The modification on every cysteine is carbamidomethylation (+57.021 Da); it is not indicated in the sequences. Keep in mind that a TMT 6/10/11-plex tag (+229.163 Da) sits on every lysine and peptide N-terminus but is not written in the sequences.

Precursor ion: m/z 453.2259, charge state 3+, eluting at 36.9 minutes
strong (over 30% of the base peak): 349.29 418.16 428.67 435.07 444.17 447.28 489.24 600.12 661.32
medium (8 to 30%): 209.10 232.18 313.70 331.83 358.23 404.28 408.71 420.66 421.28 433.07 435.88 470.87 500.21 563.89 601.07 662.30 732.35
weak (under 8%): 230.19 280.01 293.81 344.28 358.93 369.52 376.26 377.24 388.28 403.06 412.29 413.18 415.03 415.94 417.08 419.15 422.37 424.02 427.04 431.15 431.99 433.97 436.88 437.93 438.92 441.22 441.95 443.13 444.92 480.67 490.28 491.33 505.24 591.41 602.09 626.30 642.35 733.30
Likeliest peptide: ASSADAHAGEGR
Assignment confidence: high, 99%
Modified residues: only the fixed ones
Chemical formula: C51[13C]4H89N18[15N]O21
Monoisotopic mass: 1356.6585 Da
Error: -1.9 ppm
Share of listed intensity explained: 42%
Bonds covered: 6 of 11
Precursor neutral mass: 1356.656 Da
Peak labels: 232.18 y2+ +GR, 418.16 y4+ +GE, 489.24 y5+ +A, 626.30 y6+ +H, 313.70 y6++, 349.29 y7++ +A, 388.28 b2+ +AS, 661.32 b5+ +SAD, 732.35 b6+ +A, 435.07 b7++ +H, 470.87 b8++ +A, 563.89 b10++ +GE, 419.15 y4+ iso1, 490.28 y5+ iso1, 662.30 b5+ iso1, 733.30 b6+ iso1

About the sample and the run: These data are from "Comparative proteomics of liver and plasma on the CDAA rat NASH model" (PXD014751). Taxon: Rattus norvegicus. Sample details: strain: Han Wistar (RjHan:WI); time: 12 weeks on diet; diet: CDAA and CSAA animals mixed in one TMT plex. Protease: trypsin. Instrument: Orbitrap Fusion Lumos; fragmentation: CID. Fragments were measured at unit resolution, so match them within 0.5 m/z.